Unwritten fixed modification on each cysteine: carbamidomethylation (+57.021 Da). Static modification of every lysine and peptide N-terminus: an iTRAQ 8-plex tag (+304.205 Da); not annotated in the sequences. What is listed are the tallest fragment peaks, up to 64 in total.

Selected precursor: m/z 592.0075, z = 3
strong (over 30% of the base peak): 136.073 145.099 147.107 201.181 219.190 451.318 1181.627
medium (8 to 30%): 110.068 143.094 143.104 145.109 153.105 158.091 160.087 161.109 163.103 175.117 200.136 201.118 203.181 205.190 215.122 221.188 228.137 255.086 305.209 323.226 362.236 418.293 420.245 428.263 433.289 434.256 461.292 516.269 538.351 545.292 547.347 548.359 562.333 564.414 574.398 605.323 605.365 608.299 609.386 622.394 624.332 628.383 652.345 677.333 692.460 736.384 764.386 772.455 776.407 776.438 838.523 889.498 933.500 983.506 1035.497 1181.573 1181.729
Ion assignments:
mz,ion
451.318,y1
538.351,y2
609.386,y3
772.455,y4
362.236,b1
677.333,b4
776.407,b5
889.498,b6
605.365,y8-NH3^2+
136.073,Imm-Y
Top hit: GAN(deam)EVLLYASK 60%

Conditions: Sample origin: Arachis hypogaea. Recorded for this sample: run type: fraction series; material: shell; extract: high-pH reversed-phase peptide fraction; itraq channels: mixed treatment conditions. Proteolytic enzyme: trypsin. Spectra from TripleTOF 5600.